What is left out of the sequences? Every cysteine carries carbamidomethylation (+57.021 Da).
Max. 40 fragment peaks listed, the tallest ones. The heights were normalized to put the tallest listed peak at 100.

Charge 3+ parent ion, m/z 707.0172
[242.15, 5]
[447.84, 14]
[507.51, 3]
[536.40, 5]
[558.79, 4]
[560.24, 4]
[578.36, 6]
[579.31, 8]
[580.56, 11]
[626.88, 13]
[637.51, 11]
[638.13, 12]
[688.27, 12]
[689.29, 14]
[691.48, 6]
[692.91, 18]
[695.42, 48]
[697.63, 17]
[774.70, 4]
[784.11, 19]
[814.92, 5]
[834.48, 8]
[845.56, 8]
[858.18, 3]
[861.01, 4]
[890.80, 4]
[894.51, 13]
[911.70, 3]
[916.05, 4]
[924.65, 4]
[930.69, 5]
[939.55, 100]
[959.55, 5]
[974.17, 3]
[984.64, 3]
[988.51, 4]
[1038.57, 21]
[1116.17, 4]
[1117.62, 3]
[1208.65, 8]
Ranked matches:
1. (+26.02)-QSPLTYEDHGAPFAGHLPR - 85%
2. none of these - 15%
Precursor error: +0.7 ppm | Bonds covered: 8 of 18 | Protein's organism: Homo sapiens
Peak assignments:
- 242.15: b2
- 447.84: y8²⁺
- 536.40: b5-NH3
- 579.31: y5
- 580.56: y11²⁺
- 626.88: y17³⁺
- 638.13: y12²⁺
- 688.27: a6
- 784.11: y14²⁺
- 834.48: y15²⁺
- 845.56: b7
- 894.51: y8
- 924.65: b17²⁺
- 939.55: y17²⁺
- 974.17: y18-H2O²⁺

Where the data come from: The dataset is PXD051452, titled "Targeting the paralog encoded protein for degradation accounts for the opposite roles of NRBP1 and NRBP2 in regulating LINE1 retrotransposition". The sample material stems from Homo sapiens. The sample: strain: MCF-7; material: cells; extract: immunoprecipitate, in-gel trypsin digest. Protease: trypsin. Low-resolution MS/MS; allow 0.5 m/z on fragment masses.